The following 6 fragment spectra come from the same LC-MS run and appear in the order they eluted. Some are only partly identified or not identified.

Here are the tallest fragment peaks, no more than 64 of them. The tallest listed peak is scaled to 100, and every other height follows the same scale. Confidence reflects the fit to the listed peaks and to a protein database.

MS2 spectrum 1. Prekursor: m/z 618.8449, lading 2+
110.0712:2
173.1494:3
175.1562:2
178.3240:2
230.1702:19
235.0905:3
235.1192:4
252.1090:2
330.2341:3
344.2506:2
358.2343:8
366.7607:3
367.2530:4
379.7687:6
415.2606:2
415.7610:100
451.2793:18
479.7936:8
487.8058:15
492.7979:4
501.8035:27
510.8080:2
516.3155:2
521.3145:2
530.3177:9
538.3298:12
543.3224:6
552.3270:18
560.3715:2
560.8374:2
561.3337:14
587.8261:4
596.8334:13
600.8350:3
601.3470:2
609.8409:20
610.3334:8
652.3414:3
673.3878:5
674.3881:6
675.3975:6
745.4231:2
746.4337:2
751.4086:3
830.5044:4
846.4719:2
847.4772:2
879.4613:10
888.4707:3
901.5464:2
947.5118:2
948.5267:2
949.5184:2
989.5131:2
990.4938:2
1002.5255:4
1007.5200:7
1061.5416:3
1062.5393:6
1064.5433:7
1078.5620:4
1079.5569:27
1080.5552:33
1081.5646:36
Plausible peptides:
1. [TMT6plex]-QK[TMT6plex]DATTD, probability 0.75
Precursor neutral mass: 1235.675 Da
Annotation: 501.8035 -> b5(2+), 609.8409 -> p-H2O(2+), 230.1702 -> whole tag, 451.2793 -> b4(2+), 552.3270 -> b6(2+), 879.4613 -> y6, 358.2343 -> b1, 610.3334 -> p-NH3(2+), 543.3224 -> b6-H2O(2+), 830.5044 -> b3, 492.7979 -> b5-H2O(2+), 330.2341 -> a1, 235.0905 -> y2, 901.5464 -> b4

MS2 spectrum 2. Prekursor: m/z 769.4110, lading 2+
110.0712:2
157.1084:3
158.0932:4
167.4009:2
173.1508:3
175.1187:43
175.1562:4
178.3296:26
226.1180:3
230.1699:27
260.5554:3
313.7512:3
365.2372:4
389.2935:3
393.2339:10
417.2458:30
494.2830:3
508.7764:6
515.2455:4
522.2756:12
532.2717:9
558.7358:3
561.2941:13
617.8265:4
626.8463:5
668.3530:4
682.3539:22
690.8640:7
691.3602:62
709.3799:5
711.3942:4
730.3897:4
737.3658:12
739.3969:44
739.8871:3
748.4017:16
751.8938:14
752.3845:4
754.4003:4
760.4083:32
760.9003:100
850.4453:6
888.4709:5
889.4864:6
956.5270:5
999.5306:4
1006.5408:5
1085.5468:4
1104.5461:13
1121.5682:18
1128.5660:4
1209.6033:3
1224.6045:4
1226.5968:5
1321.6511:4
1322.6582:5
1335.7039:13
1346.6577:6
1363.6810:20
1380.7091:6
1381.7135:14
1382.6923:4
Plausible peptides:
1. [TMT6plex]-YESQLRDLER, probability 0.99
Formula: C63[13C]4H109N18[15N]O22; Precursor error: -1.6 ppm; Bond coverage: 8 of 9; Protein match: Prefoldin subunit 6 (PFDN6, O15212); Precursor neutral mass: 1536.807 Da
Annotation: 760.9003 -> p-NH3(2+), 175.1187 -> y1, 760.4083 -> p-H2O(2+), 417.2458 -> y3, 230.1699 -> whole tag, 682.3539 -> b9(2+), 1363.6810 -> b9, 1121.5682 -> b7, 561.2941 -> b7(2+), 1335.7039 -> a9, 1104.5461 -> b7-NH3, 737.3658 -> b4, 522.2756 -> b2, 393.2339 -> b1, 532.2717 -> y4, 850.4453 -> b5, 1346.6577 -> b9-NH3, 508.7764 -> y8(2+), 1006.5408 -> b6, 999.5306 -> y8-NH3, 515.2455 -> y4-NH3, 1128.5660 -> y9-NH3, 158.0932 -> y1-NH3, 365.2372 -> a1, 617.8265 -> b8(2+), 494.2830 -> a2, 157.1084 -> y1-H2O

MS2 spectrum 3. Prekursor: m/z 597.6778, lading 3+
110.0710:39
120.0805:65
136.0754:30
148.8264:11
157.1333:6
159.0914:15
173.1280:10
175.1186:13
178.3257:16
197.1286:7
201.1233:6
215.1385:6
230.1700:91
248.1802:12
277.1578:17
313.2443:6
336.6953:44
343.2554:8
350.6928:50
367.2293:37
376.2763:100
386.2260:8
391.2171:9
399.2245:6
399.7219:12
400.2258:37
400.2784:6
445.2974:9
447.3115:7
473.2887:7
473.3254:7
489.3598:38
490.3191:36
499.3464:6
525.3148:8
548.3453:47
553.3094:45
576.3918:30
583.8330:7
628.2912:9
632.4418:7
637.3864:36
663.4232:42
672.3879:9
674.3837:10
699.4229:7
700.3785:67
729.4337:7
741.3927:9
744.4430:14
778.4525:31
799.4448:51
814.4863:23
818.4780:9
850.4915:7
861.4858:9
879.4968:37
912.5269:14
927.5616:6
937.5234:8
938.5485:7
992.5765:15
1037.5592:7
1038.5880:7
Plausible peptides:
1. [TMT6plex]-HWFVLTDSSLK[TMT6plex], probability 0.99
Formula: C79[13C]8H133N17[15N]2O21; Precursor error: -0.9 ppm; Bond coverage: 10 of 10; Protein match: TRIO and F-actin-binding protein (TRIOBP, Q9H2D6); Precursor neutral mass: 1790.012 Da
Annotation: 376.2763 -> y1, 230.1700 -> whole tag, 700.3785 -> b3, 120.0805 -> F immonium, 799.4448 -> b4, 350.6928 -> b3(2+), 553.3094 -> b2, 663.4232 -> y4, 110.0710 -> H immonium, 489.3598 -> y2, 879.4968 -> y6, 367.2293 -> b1, 400.2258 -> b4(2+), 778.4525 -> y5, 576.3918 -> y3, 277.1578 -> b2(2+), 159.0914 -> W immonium, 992.5765 -> y7, 912.5269 -> b5, 173.1280 -> internal SL-CO, 672.3879 -> a3, 861.4858 -> y6-H2O, 391.2171 -> b4-H2O(2+), 525.3148 -> a2, 197.1286 -> internal LT-H2O, 201.1233 -> internal SL, 215.1385 -> internal LT

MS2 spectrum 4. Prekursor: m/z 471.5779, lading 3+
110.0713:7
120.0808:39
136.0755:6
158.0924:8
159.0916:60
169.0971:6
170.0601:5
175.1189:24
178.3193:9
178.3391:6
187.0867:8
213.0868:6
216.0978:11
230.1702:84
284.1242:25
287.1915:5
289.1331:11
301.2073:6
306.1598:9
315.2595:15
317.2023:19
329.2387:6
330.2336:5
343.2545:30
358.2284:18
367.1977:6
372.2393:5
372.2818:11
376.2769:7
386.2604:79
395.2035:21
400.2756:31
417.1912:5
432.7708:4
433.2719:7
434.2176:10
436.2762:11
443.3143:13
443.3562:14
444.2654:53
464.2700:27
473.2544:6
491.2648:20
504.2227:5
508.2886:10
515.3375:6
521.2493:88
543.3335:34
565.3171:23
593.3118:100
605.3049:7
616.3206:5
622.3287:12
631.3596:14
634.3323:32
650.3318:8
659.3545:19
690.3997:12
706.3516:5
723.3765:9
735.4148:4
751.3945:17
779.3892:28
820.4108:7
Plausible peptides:
1. [TMT6plex]-SFEWLSQMR, probability 0.99
Formula: C61[13C]4H98N15[15N]O17S; Precursor error: -0.2 ppm; Bond coverage: 8 of 8; Protein match: Cytoplasmic dynein 1 heavy chain 1 (DYNC1H1, Q14204); Precursor neutral mass: 1411.712 Da
Annotation: 593.3118 -> b3, 521.2493 -> y4, 230.1702 -> whole tag, 159.0916 -> W immonium, 120.0808 -> F immonium, 634.3323 -> y5, 779.3892 -> b4, 464.2700 -> b2, 175.1189 -> y1, 565.3171 -> a3, 317.2023 -> b1, 751.3945 -> a4, 216.0978 -> internal SQ, 289.1331 -> y2-NH3, 436.2762 -> a2, 434.2176 -> y3, 306.1598 -> y2, 158.0924 -> y1-NH3, 820.4108 -> y6, 616.3206 -> y5-H2O, 504.2227 -> y4-NH3, 417.1912 -> y3-NH3
Likely interfering peptide: [TMT6plex]-VDVFTNLGYR, 3+, precursor 471.60. Ions: 395.2035 -> y3, 444.2654 -> b2, 508.2886 -> y4, 543.3335 -> b3, 622.3287 -> y5, 690.3997 -> b4, 723.3765 -> y6

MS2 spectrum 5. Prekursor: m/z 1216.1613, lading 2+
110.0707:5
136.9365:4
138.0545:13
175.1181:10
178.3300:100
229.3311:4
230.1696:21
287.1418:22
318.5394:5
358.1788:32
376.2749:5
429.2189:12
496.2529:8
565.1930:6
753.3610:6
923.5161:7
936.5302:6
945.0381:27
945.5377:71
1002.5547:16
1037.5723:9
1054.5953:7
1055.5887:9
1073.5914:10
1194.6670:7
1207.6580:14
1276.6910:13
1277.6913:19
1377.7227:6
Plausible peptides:
1. [Acetyl]-MLAANPGK[TMT6plex]TPISLLQEYGTR, probability 0.90
Formula: C105[13C]4H180N27[15N]O32S; Precursor error: -2.6 ppm; Bond coverage: 9 of 19; Protein match: RISC-loading complex subunit TARBP2 (TARBP2, Q15633); Precursor neutral mass: 2430.308 Da
Annotation: 358.1788 -> b3, 945.0381 -> y15(2+), 287.1418 -> b2, 230.1696 -> whole tag, 1277.6913 -> y11 M+1, 1207.6580 -> p-NH3(2+), 1276.6910 -> y11, 429.2189 -> b4, 175.1181 -> y1, 1037.5723 -> y17(2+), 496.2529 -> y4, 1054.5953 -> b8, 753.3610 -> y6, 1377.7227 -> y12, 936.5302 -> y15-NH3(2+)

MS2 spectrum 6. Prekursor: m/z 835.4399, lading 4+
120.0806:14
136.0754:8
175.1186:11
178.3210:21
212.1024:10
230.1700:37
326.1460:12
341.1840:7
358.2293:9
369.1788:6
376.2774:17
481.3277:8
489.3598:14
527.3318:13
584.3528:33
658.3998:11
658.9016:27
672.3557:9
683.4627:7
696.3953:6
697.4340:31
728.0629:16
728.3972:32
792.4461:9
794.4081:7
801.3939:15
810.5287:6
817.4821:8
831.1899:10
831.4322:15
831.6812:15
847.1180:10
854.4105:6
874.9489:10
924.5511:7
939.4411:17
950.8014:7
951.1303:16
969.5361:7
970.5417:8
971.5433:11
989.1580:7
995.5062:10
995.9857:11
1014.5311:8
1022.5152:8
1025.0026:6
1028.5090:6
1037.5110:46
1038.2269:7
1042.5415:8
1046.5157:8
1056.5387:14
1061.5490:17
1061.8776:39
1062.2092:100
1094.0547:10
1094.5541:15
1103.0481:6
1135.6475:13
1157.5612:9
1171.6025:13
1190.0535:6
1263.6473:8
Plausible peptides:
1. [TMT6plex]-QNAEELQDFMRDLENWEK[TMT6plex]DIK[TMT6plex], probability 0.90
Formula: C138[13C]12H235N34[15N]3O46S; Precursor error: +2.5 ppm; Bond coverage: 8 of 20; Protein match: RNA polymerase II-associated protein 3 (RPAP3, Q9H6T3); Precursor neutral mass: 3337.730 Da
Annotation: 230.1700 -> whole tag, 728.3972 -> y13(3+) M+1, 376.2774 -> y1, 728.0629 -> y13(3+), 951.1303 -> b19(3+) M+1, 801.3939 -> b5, 489.3598 -> y2, 120.0806 -> F immonium, 831.1899 -> p-NH3(4+), 672.3557 -> b4, 1157.5612 -> b8, 358.2293 -> b1, 1042.5415 -> b7, 481.3277 -> y4(2+), 950.8014 -> b19(3+)

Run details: Sample organism: Homo sapiens. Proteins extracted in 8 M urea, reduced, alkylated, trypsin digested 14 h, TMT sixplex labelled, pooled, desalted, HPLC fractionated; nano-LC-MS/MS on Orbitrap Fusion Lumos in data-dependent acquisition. Sample details: material: cultured cells. Digested with trypsin. MS2 spectra: HCD, acquired on Orbitrap Fusion Lumos.